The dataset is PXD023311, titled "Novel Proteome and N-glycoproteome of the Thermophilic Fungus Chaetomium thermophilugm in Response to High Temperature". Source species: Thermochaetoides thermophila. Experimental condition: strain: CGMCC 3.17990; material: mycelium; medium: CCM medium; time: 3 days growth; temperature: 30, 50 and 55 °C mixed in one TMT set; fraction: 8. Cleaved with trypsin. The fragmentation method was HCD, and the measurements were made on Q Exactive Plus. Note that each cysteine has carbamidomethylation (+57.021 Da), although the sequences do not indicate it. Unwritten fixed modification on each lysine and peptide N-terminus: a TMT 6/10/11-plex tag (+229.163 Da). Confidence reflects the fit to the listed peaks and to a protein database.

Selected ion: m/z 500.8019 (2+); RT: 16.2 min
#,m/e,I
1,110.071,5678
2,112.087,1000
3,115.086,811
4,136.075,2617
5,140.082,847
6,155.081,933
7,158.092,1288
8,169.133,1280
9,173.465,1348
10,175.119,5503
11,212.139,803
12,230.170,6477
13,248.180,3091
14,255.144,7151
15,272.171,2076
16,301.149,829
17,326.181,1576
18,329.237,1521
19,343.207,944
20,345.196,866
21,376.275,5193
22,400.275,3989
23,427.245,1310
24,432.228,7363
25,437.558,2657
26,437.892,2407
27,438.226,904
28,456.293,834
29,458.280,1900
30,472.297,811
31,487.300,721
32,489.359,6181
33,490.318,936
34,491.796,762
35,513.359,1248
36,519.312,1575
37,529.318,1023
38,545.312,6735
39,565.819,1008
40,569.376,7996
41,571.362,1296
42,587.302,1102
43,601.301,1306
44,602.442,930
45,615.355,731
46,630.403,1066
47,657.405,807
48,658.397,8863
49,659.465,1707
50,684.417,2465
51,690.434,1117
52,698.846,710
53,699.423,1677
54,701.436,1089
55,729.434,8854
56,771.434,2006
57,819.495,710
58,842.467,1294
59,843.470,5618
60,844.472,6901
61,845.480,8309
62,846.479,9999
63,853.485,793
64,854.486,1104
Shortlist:
1) SDLLAPR (secure, 99%)
Modifications: only the fixed ones
Theoretical neutral mass: 999.5916 Da
Precursor mass error: -2.3 ppm
Intensity explained: 40%
Cleavages seen: 5 of 6
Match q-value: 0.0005
Source protein: Genetic interactor of prohibitins 3, mitochondrial (CTHT_0008650, G0S041)
Protein positions: 266-272
Protein's organism: Chaetomium thermophilum
Precursor neutral mass: 999.589 Da
Assignments: 112.09 [Imm-R-NH3]; 158.09 [y1-NH3+]; 175.12 [y1+]; 230.17 [cleaved tag]; 255.14 [y2-NH3+]; 272.17 [y2+]; 326.18 [y3-NH3+]; 343.21 [y3+]; 432.23 [b2+]; 456.29 [y4+]; 491.80 [precursor-H2O++]; 545.31 [b3+]; 569.38 [y5+]; 630.40 [a4+]; 658.40 [b4+]; 701.44 [a5+]; 729.43 [b5+]